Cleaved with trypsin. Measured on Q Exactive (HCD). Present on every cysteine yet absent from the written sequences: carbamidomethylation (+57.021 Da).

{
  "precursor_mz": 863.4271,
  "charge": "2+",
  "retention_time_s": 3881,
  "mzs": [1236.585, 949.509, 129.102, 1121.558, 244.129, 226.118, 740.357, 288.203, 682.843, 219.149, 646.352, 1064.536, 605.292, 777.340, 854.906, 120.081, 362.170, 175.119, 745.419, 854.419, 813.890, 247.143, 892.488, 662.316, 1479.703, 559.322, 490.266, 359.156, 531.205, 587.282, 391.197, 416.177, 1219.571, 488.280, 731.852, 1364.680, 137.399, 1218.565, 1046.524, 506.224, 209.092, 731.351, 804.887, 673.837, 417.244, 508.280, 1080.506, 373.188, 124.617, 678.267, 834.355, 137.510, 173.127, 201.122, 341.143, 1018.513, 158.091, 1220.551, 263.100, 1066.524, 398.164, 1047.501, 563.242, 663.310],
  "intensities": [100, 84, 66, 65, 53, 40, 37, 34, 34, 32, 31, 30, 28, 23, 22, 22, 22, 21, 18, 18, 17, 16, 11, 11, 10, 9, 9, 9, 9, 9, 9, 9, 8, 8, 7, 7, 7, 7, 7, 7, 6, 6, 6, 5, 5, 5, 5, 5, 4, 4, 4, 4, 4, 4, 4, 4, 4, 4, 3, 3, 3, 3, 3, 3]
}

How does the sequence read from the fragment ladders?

Since the precursor at m/z 863.4271 has charge 2+, its neutral mass is 1724.840 Da.

Reading the y ions from the C-terminus, with water plus a proton (19.018) as the start:
y1 175.119: +156.101 = R
y2 288.203: +113.084 = L/I
y3 417.244: +129.041 = E
y4 488.280: +71.036 = A
y5 559.322: +71.042 = A
y6 646.352: +87.030 = S
y7 745.419: +99.067 = V
y8 892.488: +147.069 = F
y9 949.509: +57.021 = G
y10 1064.536: +115.027 = a mass that would fit D
y11 1121.558: +57.022 = G
y12 1236.585: +115.027 = D
y13 1364.680: +128.095 = K
y14 1479.703: +115.023 = D
MH+ minus the last y ion: 246.14 = possibly F + V (order not shown)

Stepping through the b ions from the N-terminus, beginning from a proton (1.007):
b2 247.143: +246.136 = possibly F + V (order not shown)
b3 362.170: +115.027 = D
b4 490.266: +128.096 = K
b5 605.292: +115.026 = D
b6 662.316: +57.024 = G
b7 777.340: +115.024 = a mass that would fit D
b8 834.355: +57.015 = G
b10 1080.506: +246.151 = possibly F + V (order not shown)

So far the sequence reads <246.136>DKDG<115.024>GFVSAAELR, with masses in place of the unread parts. Leu and Ile weigh the same, so both are written L.

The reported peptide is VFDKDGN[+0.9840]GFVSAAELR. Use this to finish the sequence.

The gap of 246.136 is VF, calculated 246.137.
The gap of 115.024 is N[+0.9840], calculated 115.027.
Peptide mass: 1724.837 Da (calculated).

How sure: confident, 99%
Matched peaks:
| m/z | ion |
|---|---|
| 120.081 | F immonium |
| 158.091 | y1-NH3 |
| 175.119 | y1 |
| 219.149 | a2 |
| 244.129 | int(DK) |
| 247.143 | b2 |
| 263.100 | int(FD) |
| 288.203 | y2 |
| 359.156 | int(DKD) |
| 362.170 | b3 |
| 391.197 | int(FDK) |
| 416.177 | int(DKDG) |
| 417.244 | y3 |
| 488.280 | y4 |
| 490.266 | b4 |
| 506.224 | int(FDKD) |
| 559.322 | y5 |
| 587.282 | b5-H2O |
| 605.292 | b5 |
| 646.352 | y6 |
| 662.316 | b6 |
| 673.837 | y13-H2O++ |
| 682.843 | y13++ |
| 731.351 | y14-H2O++ |
| 731.852 | y14-H2O++ isotope |
| 740.357 | y14++ |
| 745.419 | y7 |
| 777.340 | b7 |
| 804.887 | y15-H2O++ |
| 813.890 | y15++ |
| 834.355 | b8 |
| 854.419 | p-H2O++ |
| 854.906 | p-NH3++ |
| 892.488 | y8 |
| 949.509 | y9 |
| 1046.524 | y10-H2O |
| 1047.501 | y10-NH3 |
| 1064.536 | y10 |
| 1080.506 | b10 |
| 1121.558 | y11 |
| 1218.565 | y12-H2O |
| 1219.571 | y12-H2O isotope |
| 1220.551 | b12-H2O |
| 1236.585 | y12 |
| 1364.680 | y13 |
| 1479.703 | y14 |